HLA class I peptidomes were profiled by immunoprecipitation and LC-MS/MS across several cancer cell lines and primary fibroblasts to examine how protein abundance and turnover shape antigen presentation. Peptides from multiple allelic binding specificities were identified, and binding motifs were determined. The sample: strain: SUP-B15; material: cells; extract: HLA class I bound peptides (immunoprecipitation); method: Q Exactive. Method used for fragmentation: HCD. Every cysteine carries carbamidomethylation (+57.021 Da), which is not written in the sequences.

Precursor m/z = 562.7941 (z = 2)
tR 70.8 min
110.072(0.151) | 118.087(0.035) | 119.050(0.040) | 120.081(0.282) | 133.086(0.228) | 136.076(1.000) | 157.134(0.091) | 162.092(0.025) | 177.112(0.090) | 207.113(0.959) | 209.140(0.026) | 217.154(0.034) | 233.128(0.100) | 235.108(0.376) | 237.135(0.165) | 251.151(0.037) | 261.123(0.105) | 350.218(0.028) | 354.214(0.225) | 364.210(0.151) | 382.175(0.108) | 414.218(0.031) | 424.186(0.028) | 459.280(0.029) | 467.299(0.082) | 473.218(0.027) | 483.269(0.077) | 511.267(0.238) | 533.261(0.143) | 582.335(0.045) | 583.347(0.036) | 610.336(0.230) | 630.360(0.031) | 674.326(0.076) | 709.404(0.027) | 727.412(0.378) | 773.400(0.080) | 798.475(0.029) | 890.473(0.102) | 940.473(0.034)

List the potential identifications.
SFYPYIHVV
ID confidence: very high, 99%

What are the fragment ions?
118.087 (y1), 217.154 (y2), 354.214 (y3), 467.299 (y4), 630.360 (y5), 727.412 (y6), 364.210 (y6(2+)), 890.473 (y7), 235.108 (b2), 207.113 (a2), 209.140 (int(HV-CO)), 233.128 (int(YP-CO)), 237.135 (int(HV)), 251.151 (int(IH)), 261.123 (int(YP)), 350.218 (int(IHV)), 424.186 (int(YPY)), 511.267 (int(PYIH)), 610.336 (int(PYIHV)), 110.072 (imm(H)), 120.081 (imm(F)), 136.076 (imm(Y))

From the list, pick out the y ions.
y1, y2, y3, y4, y5, y6 and y7.

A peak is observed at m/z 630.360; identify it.
That's y5 at m/z 630.360, in other words the last 5 residues (YIHVV), charge 1+.